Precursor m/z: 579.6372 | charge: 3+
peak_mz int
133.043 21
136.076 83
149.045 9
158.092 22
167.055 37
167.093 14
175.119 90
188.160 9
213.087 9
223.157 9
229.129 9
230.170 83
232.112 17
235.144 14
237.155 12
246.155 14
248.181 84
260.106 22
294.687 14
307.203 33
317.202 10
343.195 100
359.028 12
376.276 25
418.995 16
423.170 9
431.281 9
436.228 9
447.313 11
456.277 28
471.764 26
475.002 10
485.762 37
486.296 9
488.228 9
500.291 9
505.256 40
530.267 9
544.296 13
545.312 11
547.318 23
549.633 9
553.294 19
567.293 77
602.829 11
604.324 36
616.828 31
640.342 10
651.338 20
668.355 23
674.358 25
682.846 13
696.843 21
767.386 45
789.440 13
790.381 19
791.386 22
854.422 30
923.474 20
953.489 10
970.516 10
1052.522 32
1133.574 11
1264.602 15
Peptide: (+229.16)-SRPDEGVYVC(+57.02)VAR
P(correct): 99%
Modifications: a TMT 6/10/11-plex tag on the N-terminus and carbamidomethylation on C10 | Formula: C71[13C]4H122N21[15N]O23S | Calculated monoisotopic mass: 1735.8878 Da | Intensity explained: 63% | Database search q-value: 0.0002 | Protein's organism: Homo sapiens | Precursor neutral mass: 1735.890 Da | Order not fixed by the main ion series: P3-D4
Interpreted peaks: 343.195 (b4^2+) | 175.119 (y1) | 136.076 (immonium Y) | 230.170 (cleaved tag) | 567.293 (b8^2+) | 767.386 (y6) | 505.256 (y4) | 485.762 (b7^2+) | 604.324 (y5) | 1052.522 (y9) | 616.828 (b9^2+) | 854.422 (b6-NH3) | 456.277 (b2-NH3) | 668.355 (b4-NH3) | 260.106 (internal-VC(+57.02)) | 158.092 (y1-NH3) | 696.843 (b10^2+) | 133.043 (immonium C(cam)) | 923.474 (y8) | 232.112 (internal-VC(+57.02)-CO) | 1264.602 (y11) | 246.155 (y2) | 237.155 (b2^2+) | 1133.574 (b8) | 953.489 (b7-NH3) | 317.202 (b1) | 970.516 (b7) | 436.228 (b6^2+) | 213.087 (internal-PD) | 423.170 (internal-YVC(+57.02)) | 229.129 (y2-NH3) | 488.228 (y4-NH3)

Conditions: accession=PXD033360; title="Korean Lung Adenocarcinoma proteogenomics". The sample comes from Homo sapiens. The sample: material: lung tissue; clinical group: never-smoker lung adenocarcinoma without EGFR or ALK alteration; extract: tryptic peptides, high-pH reversed-phase fraction, global proteome; fraction: 1. Protein digestion was performed with trypsin. The instrument in this experiment was Q Exactive; ions were fragmented by HCD.